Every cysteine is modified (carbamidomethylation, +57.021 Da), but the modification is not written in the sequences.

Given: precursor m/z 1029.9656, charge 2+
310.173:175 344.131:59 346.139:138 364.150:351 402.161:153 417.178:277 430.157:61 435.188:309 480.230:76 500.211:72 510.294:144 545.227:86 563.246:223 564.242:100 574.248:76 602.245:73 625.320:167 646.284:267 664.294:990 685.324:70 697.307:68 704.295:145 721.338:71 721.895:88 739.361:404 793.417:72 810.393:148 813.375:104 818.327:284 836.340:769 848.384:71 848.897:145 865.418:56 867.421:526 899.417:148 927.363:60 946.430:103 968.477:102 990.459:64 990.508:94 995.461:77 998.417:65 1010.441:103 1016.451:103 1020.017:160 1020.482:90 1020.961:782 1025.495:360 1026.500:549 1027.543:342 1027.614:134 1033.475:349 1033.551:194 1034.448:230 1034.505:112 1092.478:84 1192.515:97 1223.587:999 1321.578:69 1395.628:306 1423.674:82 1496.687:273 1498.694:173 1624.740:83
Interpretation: DFTAQTGDPTGTGAGGDSIYK
ID confidence: secure, 99%
Mods: none
Elemental formula: C87H131N23O35
Monoisotopic mass: 2057.9178 Da
Precursor mass error: -0.6 ppm
Intensity explained: 69%
Bonds covered: 13 of 20
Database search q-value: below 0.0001
Measured neutral mass: 2057.917 Da
Order not shown by the fragments: D1-T3, G7-D8, P9-T10, S18-I19, Y20-K21
Matched peaks: 310.173 y2 | 346.139 b3-H2O | 364.150 b3 | 402.161 int QTGD | 417.178 b4-H2O | 435.188 b4 | 510.294 y4 | 545.227 b5-H2O | 563.246 b5 | 625.320 y5 | 646.284 b6-H2O | 664.294 b6 | 704.295 b7-NH3 | 721.338 y7-H2O | 739.361 y7 | 810.393 y8 | 818.327 b8-H2O | 836.340 b8 | 848.384 y18++ | 867.421 y9 | 968.477 y10 | 1016.451 b10-H2O | 1020.961 parent-H2O++ | 1025.495 y11 | 1034.448 b10 | 1192.515 b12 | 1223.587 y13 | 1321.578 y14-NH3 | 1395.628 y15 | 1496.687 y16 | 1624.740 y17

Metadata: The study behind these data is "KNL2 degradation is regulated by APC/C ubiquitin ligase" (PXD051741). Taxonomy: Arabidopsis thaliana. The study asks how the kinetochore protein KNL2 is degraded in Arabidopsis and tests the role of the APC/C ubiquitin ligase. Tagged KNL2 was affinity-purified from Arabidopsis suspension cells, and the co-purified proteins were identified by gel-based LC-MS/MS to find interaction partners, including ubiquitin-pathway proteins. Recorded for this sample: extract: IgG bead affinity purification, in-gel tryptic digest. The peptides come from proteins digested with trypsin. These spectra were measured on maXis.